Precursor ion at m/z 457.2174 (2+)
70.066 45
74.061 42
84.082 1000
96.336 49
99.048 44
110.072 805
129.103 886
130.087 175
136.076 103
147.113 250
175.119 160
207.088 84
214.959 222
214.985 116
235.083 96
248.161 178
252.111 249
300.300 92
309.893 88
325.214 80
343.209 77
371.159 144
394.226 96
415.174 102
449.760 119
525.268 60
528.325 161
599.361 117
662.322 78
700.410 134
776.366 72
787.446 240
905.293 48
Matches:
  HNHYNTK - secure, 99%
Molecular formula: C39H56N14O12 | Matched intensity: 68% | Cleavages seen: 5 of 6 | Observed mass: 912.420 Da
Peak annotations: y1 +K = 147.113, y2 +T = 248.161, y4 +YN = 525.268, y5 +H = 662.322, y6 +N = 776.366, b2 +HN = 252.111, y1-H2O = 129.103, y1-NH3 = 130.087, b2-NH3 = 235.083, b3-H2O = 371.159, int(NHY) = 415.174, imm(T) = 74.061, imm(K-NH3) = 84.082, imm(H) = 110.072, imm(Y) = 136.076

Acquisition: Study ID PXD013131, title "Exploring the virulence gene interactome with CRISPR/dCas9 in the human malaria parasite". Taxonomy: Plasmodium falciparum 3D7. Formaldehyde cross-linked ring-stage parasites, nuclear chromatin sonicated, anti-HA immunoprecipitation of dCas9-3HA, on-bead trypsin/LysC digestion, C18 StageTip desalting; nanoLC-MS/MS data-dependent label-free on Q Exactive HF-X. The sample: strain: 3D7. The peptides result from digestion with trypsin. MS/MS on Q Exactive HF-X, fragmentation by HCD.